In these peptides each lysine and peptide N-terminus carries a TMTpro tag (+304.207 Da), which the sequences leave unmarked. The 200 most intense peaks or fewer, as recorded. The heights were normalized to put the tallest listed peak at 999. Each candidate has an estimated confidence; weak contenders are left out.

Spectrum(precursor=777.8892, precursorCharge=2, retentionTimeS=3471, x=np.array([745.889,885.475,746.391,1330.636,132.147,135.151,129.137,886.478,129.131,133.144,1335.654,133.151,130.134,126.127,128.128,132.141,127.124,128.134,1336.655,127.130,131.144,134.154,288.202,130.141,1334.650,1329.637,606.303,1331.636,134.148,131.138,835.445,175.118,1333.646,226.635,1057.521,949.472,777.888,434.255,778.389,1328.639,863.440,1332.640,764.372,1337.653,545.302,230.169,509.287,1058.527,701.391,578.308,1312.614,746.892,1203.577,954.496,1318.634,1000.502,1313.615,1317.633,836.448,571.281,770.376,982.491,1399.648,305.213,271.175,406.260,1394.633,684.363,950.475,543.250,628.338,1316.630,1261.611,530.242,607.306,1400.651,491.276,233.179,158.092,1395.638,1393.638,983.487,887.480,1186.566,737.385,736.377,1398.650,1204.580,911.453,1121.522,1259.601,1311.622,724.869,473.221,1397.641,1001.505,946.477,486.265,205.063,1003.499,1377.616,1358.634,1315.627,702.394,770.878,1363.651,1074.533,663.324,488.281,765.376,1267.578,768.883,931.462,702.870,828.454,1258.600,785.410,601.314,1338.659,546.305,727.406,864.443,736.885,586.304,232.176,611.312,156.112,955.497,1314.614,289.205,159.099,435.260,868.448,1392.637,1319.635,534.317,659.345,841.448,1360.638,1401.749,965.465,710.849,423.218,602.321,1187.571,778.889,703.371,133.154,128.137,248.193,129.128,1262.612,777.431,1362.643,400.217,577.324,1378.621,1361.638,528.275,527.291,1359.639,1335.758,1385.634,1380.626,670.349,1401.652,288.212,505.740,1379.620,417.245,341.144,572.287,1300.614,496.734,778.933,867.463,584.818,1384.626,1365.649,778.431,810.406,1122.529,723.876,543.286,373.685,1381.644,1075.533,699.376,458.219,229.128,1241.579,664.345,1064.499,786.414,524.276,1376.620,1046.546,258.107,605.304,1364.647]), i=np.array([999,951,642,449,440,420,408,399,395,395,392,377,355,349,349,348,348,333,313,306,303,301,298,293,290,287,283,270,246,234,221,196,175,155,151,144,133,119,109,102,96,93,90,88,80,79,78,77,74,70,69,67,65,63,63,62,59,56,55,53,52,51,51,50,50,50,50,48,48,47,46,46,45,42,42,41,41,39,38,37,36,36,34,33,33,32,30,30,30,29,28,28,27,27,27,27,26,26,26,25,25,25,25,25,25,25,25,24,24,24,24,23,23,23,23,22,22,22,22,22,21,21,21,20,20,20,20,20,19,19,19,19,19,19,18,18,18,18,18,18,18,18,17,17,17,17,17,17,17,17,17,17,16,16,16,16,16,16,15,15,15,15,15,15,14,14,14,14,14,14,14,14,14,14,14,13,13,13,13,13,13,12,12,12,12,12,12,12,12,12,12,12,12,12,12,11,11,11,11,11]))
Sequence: EQQTEM[Oxidation]EAIR (confidence 45%)
Explained peaks: 126.127 [reporter ion]; 127.124 [reporter ion]; 127.130 [reporter ion]; 128.128 [reporter ion]; 128.134 [reporter ion]; 128.137 [reporter ion]; 129.128 [reporter ion]; 129.131 [reporter ion]; 129.137 [reporter ion]; 130.134 [reporter ion]; 130.141 [reporter ion]; 131.138 [reporter ion]; 131.144 [reporter ion]; 132.141 [reporter ion]; 132.147 [reporter ion]; 133.144 [reporter ion]; 133.151 [reporter ion]; 133.154 [reporter ion]; 134.148 [reporter ion]; 134.154 [reporter ion]; 135.151 [reporter ion]; 158.092 [y1-NH3]; 175.118 [y1]; 271.175 [y2-NH3]; 288.202 [y2]; 289.205 [y2 isotope]; 305.213 [whole tag]; 406.260 [a1]; 434.255 [b1]; 435.260 [b1 isotope]; 488.281 [y4]; 534.317 [a2]; 745.889 [prec-CH4SO++]; 746.391 [prec-CH4SO++ isotope]; 746.892 [prec-CH4SO++ 2nd isotope]; 768.883 [prec-H2O++]; 777.888 [prec++]; 778.389 [prec++ isotope]; 778.889 [prec++ 2nd isotope]; 1003.499 [b6-CH4SO]; 1057.521 [y9-CH4SO]; 1058.527 [y9-CH4SO isotope]; 1121.522 [y9]; 1122.529 [y9 isotope]; 1203.577 [b8-CH4SO]; 1204.580 [b8-CH4SO isotope]; 1267.578 [b8]; 1362.643 [b9-H2O]; 1363.651 [b9-H2O isotope]; 1364.647 [b9-H2O 2nd isotope]; 1365.649 [b9-H2O 3rd isotope]

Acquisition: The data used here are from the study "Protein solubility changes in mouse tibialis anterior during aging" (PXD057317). Species of origin: Mus musculus. Sample conditions: material: tibialis anterior muscle; fraction: 30. The digest was prepared with trypsin. Spectra from Orbitrap Exploris 480, fragmentation method HCD.